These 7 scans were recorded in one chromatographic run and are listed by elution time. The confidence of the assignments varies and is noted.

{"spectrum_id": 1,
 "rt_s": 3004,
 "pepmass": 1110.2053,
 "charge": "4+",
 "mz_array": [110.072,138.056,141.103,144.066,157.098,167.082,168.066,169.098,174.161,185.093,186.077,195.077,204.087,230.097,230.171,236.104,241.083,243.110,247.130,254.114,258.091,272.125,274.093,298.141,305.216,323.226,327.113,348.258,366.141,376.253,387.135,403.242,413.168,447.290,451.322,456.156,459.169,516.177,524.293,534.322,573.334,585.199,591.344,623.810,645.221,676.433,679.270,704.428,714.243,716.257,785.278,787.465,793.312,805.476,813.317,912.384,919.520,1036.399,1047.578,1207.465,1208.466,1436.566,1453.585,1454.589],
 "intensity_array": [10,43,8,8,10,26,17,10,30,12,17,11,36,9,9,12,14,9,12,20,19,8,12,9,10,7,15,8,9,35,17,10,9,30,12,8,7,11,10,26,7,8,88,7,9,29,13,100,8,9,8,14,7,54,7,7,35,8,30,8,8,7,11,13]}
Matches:
1) [+304.2071]-AASGITNQM[+15.9949]S[+79.9663]IDELS[+79.9663]PC[+57.0215]EEEAPSSPAEDEHNQN[+0.9840]GNLD	possible
2) [+304.2071]-AASGITNQM[+15.9949]S[+79.9663]IDELS[+79.9663]PC[+57.0215]EEEAPSSPAEDEHN[+0.9840]QNGNLD	unlikely
3) [+304.2071]-AASGITNQM[+15.9949]S[+79.9663]IDELS[+79.9663]PC[+57.0215]EEEAPSSPAEDEHNQNGN[+0.9840]LD	unlikely
Peak annotations (best match): y2 +LD (247.130), y8 (912.384), y13 (1453.585), b1 +[+304.2071]-A (376.253), b2 +A (447.290), b3 +S (534.322), b4 +G (591.344), b5 +I (704.428), b6 +T (805.476), b7 +N (919.520), b8 +Q (1047.578), y13-NH3 (1436.566), b4-H2O (573.334), b6-H2O (787.465), a1 (348.258), a5 (676.433), int(AP-CO) (141.103), int(PS-CO) (157.098), int(PS-H2O) (167.082), int(AP) (169.098), int(PS) (185.093), int(PC[+57.0215]-CO) (230.097), int(NQ) (243.110), int(PSS-H2O) (254.114), int(PC[+57.0215]) (258.091), int(PSS) (272.125), int(EAP) (298.141), int(PC[+57.0215]E) (387.135), int(PAED) (413.168), int(PC[+57.0215]EE) (516.177), int(PC[+57.0215]EEE) (645.221), int(PAEDEH) (679.270), int(PC[+57.0215]EEEA) (716.257), Imm-H (110.072), tag ion (305.216), y13 M+1 (1454.589)

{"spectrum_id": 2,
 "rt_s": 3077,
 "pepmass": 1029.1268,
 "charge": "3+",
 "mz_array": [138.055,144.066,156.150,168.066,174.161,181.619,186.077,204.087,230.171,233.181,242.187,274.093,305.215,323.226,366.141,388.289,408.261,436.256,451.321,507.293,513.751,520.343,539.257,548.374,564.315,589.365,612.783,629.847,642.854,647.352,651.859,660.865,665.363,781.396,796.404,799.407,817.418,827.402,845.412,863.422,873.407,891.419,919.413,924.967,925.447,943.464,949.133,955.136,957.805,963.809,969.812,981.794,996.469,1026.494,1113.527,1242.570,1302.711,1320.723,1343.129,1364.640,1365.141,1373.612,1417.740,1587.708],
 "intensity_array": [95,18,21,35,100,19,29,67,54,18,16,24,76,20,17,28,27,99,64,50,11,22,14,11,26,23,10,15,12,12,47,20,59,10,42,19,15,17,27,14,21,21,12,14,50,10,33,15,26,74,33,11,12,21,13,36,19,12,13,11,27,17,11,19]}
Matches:
1) [+304.2071]-MAGTMETSEMVN[+0.9840]GAAEQRT[+79.9663]S[+79.9663]SK[+304.2071]	likely
Peak annotations: y1 +K[+304.2071] (451.321), b1 +[+304.2071]-M (436.256), b2 +A (507.293), b3 +G (564.315), b4 +T (665.363), b5 +M (796.404), b6 +E (925.447), b7 +T (1026.494), b8 +S (1113.527), b9 +E (1242.570), b10 +M (1373.612), b12 +VN[+0.9840] (1587.708), y2-H2O (520.343), b4-H2O (647.352), a1 (408.261), precursor-H3PO4(3+) (996.469), tag ion (305.215)

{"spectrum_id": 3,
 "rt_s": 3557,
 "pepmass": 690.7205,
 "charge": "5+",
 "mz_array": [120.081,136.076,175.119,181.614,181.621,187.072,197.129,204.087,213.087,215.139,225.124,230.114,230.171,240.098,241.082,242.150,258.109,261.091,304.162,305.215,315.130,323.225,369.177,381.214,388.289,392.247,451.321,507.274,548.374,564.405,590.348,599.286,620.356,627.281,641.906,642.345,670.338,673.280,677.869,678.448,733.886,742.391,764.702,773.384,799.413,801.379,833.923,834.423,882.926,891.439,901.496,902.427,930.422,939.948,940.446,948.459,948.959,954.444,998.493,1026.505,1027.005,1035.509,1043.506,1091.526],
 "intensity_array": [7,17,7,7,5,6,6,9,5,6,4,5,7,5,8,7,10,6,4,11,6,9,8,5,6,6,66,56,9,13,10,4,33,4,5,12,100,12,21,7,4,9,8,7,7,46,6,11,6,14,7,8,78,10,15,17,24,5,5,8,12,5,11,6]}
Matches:
1) [+304.2071]-SDYMEIQEGVNN[+0.9840]S[+79.9663]NEDFREENLK[+304.2071]	likely
2) [+304.2071]-SDYMEIQEGVN[+0.9840]NS[+79.9663]NEDFREENLK[+304.2071]	unlikely
Peak annotations (best match): y1 +K[+304.2071] (451.321), y2 +L (564.405), y3 +N (678.448), y7(2+) (620.356), y8(2+) +D (677.869), y9(2+) +E (742.391), y10(2+) +N (799.413), y12(3+) +N[+0.9840]S[+79.9663] (627.281), b1 +[+304.2071]-S (392.247), b2 +D (507.274), b3 +Y (670.338), b4 +M (801.379), b5 +E (930.422), b6 +I (1043.506), y11-H3PO4(2+) (833.923), y12-H3PO4(2+) (891.439), y13-H3PO4(2+) (948.459), y15-H3PO4(2+) (1026.505), a3 (642.345), a4 (773.384), a5 (902.427), int(EG) (187.072), int(QE-CO) (230.114), int(QE-H2O) (240.098), int(IQ) (242.150), int(QE) (258.109), int(ME) (261.091), int(QEG) (315.130), Imm-F (120.081), Imm-Y (136.076), tag ion (305.215), y11-H3PO4(2+) M+1 (834.423), y13-H3PO4(2+) M+1 (948.959), y15-H3PO4(2+) M+1 (1027.005)

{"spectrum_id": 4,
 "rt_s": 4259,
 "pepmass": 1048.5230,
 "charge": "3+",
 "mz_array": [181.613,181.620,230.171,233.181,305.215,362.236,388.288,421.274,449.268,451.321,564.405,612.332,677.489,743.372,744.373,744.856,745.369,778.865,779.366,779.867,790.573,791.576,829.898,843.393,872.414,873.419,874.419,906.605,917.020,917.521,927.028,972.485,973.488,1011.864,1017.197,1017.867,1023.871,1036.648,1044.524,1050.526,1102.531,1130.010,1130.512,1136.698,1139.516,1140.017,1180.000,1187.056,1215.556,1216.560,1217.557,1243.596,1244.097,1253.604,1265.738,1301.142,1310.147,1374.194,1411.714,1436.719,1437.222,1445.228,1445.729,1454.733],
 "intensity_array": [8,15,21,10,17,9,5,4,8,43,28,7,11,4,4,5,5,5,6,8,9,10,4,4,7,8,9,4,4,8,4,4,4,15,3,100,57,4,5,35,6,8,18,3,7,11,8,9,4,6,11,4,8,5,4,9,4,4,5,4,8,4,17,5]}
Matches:
1) [+304.2071]-GSYMEVEDNRSQVET[+79.9663]EDLILK[+304.2071]	possible
2) [+304.2071]-GSYMEVEDNRS[+79.9663]QVETEDLILK[+304.2071]	possible
Too few site-determining ions to place the modification firmly.
Peak annotations (best match): y1 +K[+304.2071] (451.321), y2 +L (564.405), y3 +I (677.489), y4 +L (790.573), b1 +[+304.2071]-G (362.236), b2 +S (449.268), b3 +Y (612.332), b4 +M (743.372), b5 +E (872.414), b8 +VED (1215.556), a2 (421.274), tag ion (305.215), b8 M+1 (1216.560)

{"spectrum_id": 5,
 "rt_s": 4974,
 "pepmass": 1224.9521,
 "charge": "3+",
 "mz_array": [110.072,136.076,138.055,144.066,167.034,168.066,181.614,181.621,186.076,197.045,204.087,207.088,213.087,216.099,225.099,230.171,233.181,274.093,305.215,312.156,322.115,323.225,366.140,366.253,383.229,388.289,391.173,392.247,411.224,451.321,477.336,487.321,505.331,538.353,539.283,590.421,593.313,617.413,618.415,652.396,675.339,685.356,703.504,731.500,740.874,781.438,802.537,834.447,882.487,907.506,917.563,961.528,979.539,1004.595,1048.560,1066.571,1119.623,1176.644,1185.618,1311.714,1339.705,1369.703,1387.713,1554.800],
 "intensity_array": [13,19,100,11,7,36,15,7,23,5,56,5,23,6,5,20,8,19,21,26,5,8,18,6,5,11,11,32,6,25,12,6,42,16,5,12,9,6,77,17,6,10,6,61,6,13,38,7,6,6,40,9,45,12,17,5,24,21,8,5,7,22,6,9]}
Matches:
1) [+304.2071]-SLLLADSN[+0.9840]GYTNLPDVVQPS[+79.9663]HSPTENSK[+304.2071]	probable
Peak annotations: y1 +K[+304.2071] (451.321), y2 +S (538.353), y3 +N (652.396), y4 +E (781.438), y5 +T (882.487), y6 +P (979.539), y7 +S (1066.571), b1 +[+304.2071]-S (392.247), b2 +L (505.331), b3 +L (618.415), b4 +L (731.500), b5 +A (802.537), b6 +D (917.563), b7 +S (1004.595), b8 +N[+0.9840] (1119.623), b9 +G (1176.644), b10 +Y (1339.705), b12 +TN (1554.800), y6-H2O (961.528), y7-H2O (1048.560), y8-H2O (1185.618), y8-H2O(2+) (593.313), y10-H3PO4 (1369.703), y10-H3PO4(2+) (685.356), b2-H2O (487.321), a2 (477.336), a3 (590.421), a4 (703.504), a10 (1311.714), int(HS-H2O) (207.088), int(PD) (213.087), int(TN) (216.099), int(HS) (225.099), int(PDV) (312.156), int(PDVV) (411.224), int(PDVVQ) (539.283), Imm-H (110.072), Imm-Y (136.076), tag ion (305.215)

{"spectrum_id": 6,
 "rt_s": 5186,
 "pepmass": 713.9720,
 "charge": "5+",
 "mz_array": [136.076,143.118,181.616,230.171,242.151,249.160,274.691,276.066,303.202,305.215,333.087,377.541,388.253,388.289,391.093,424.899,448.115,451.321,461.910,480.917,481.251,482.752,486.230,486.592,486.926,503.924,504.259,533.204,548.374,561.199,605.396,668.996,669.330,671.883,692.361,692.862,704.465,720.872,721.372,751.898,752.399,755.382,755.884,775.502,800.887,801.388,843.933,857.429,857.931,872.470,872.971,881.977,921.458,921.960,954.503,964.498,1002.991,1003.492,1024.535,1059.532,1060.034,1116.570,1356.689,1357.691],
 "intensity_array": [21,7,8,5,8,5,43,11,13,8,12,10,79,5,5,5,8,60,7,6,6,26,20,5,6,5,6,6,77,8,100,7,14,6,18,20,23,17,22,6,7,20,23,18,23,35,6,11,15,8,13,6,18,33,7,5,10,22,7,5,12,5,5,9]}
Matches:
1) [+304.2071]-T[+79.9663]PPQRPPPQGC[+57.0215]LQYILDC[+57.0215]N[+0.9840]GIAVGPK[+304.2071]	probable
Peak annotations: y1 +K[+304.2071] (451.321), y2 +P (548.374), y2(2+) (274.691), y3 +G (605.396), y3(2+) (303.202), y4 +V (704.465), y5 +A (775.502), y5(2+) (388.253), b1 +[+304.2071]-T[+79.9663] (486.230), b5 (964.498), b5(2+) (482.752), b9(2+) (692.361), b10(2+) +G (720.872), b11(2+) +C[+57.0215] (800.887), b12(2+) +L (857.429), b13(2+) +Q (921.458), b14(2+) +Y (1002.991), b15(2+) +I (1059.532), b10-H3PO4(2+) (671.883), b11-H3PO4(2+) (751.898), b13-H3PO4(2+) (872.470), int(LQ) (242.151), int(DC[+57.0215]) (276.066), int(C[+57.0215]N[+0.9840]G) (333.087), int(DC[+57.0215]N[+0.9840]) (391.093), int(DC[+57.0215]N[+0.9840]G) (448.115), Imm-Y (136.076), tag ion (305.215), b9(2+) M+1 (692.862), b10(2+) M+1 (721.372), b11-H3PO4(2+) M+1 (752.399), b11(2+) M+1 (801.388), b12(2+) M+1 (857.931), b13-H3PO4(2+) M+1 (872.971), b13(2+) M+1 (921.960), b14(2+) M+1 (1003.492)

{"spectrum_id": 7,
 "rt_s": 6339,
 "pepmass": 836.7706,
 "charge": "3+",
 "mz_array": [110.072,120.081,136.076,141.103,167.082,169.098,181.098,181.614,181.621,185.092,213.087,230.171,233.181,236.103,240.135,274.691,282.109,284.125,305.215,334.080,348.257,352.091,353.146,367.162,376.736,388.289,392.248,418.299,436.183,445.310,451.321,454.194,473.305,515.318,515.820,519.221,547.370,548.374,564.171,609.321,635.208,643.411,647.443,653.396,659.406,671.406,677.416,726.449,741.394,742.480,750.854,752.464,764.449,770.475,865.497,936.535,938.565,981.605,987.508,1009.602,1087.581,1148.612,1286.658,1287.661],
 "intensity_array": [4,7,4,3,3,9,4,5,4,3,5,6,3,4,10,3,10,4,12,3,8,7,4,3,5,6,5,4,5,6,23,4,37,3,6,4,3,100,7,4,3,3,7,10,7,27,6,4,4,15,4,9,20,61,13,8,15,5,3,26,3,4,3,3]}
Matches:
1) [+304.2071]-PAPTVPAAPSS[+79.9663]PDATSEPK[+304.2071]	probable
2) [+304.2071]-PAPTVPAAPS[+79.9663]SPDATSEPK[+304.2071]	unlikely
Too few site-determining ions to place the modification firmly.
Peak annotations (best match): y1 +K[+304.2071] (451.321), y2 +P (548.374), y2(2+) (274.691), y3 +E (677.416), y4 +S (764.449), y5 +T (865.497), y6 +A (936.535), y8 +PD (1148.612), b2 +[+304.2071]-PA (473.305), b4 +PT (671.406), b5 +V (770.475), b7 +PA (938.565), b8 +A (1009.602), y3-H2O (659.406), y9-H3PO4(2+) (609.321), b4-H2O (653.396), b5-H2O (752.464), a2 (445.310), a4 (643.411), a5 (742.480), a8 (981.605), int(AP-CO) (141.103), int(PS-H2O) (167.082), int(AP) (169.098), int(PS) (185.092), int(PD) (213.087), int(PAA) (240.135), int(PDA) (284.125), int(PSS[+79.9663]-H2O) (334.080), int(PSS[+79.9663]) (352.091), int(PSS[+79.9663]PD) (564.171), int(PSS[+79.9663]PDA) (635.208), tag ion (305.215)

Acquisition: The sample under study is from Mus musculus. Sample conditions: strain: C57BL/6J; material: substantia nigra; extract: phosphopeptide enrichment (Fe-NTA); method: TMTpro multiplex, Orbitrap LC-MS/MS; mixed conditions: alpha-synuclein monomer or preformed fibril injection, normoxia (21% oxygen) or hypoxia (11% oxygen). Proteolytic enzyme: trypsin. Which fragmentation method? HCD.